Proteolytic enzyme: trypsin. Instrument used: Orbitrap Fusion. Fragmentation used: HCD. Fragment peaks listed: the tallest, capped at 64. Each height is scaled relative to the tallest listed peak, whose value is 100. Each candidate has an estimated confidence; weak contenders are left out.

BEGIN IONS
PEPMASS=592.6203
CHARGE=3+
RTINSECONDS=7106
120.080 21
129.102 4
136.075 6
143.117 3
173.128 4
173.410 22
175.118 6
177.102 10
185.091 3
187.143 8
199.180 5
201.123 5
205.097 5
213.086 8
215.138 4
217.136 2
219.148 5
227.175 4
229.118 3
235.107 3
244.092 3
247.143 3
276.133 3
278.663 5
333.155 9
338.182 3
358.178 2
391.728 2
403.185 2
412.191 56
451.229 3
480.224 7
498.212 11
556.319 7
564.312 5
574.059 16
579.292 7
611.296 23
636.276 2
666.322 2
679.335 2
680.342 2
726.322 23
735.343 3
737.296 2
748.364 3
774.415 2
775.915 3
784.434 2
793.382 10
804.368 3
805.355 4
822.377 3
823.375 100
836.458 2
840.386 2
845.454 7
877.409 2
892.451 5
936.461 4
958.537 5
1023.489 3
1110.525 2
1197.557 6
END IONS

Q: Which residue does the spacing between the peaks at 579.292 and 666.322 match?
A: Spacing 87.030 -> serine (S), residue mass 87.032.

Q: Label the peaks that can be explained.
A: y1 +R = 175.118, y2 +Y = 338.182, y3 +C(cam) = 498.212, y4 +I = 611.296, y5 +D = 726.322, y6 +P = 823.375, y6²⁺ = 412.191, y7 +L = 936.461, y8 +S = 1023.489, y9 +S = 1110.525, y10 +S = 1197.557, b2 +GF = 205.097, b3 +Q = 333.155, b4 +F = 480.224, b5 +V = 579.292, b6 +S = 666.322, b8 +SS = 840.386, y6-H2O²⁺ = 403.185, b7-H2O = 735.343, b8-H2O = 822.377, a2 = 177.102, int SL-CO = 173.128, int PD-CO = 185.091, int SL = 201.123, int PD = 213.086, int FV-CO = 219.148, int DI = 229.118, int FV = 247.143, int FQ = 276.133, Imm-F = 120.080, Imm-Y = 136.075

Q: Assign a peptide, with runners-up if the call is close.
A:
1. GFQFVSSSLPDIC(cam)YR | 0.99

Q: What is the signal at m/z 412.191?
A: Peak at m/z 412.191, assigned y6²⁺: the last 6 residues (PDICYR), charge 2+.

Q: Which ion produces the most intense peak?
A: The peak at m/z 823.375 comes from y6, that is, the last 6 residues (PDICYR), charge 1+.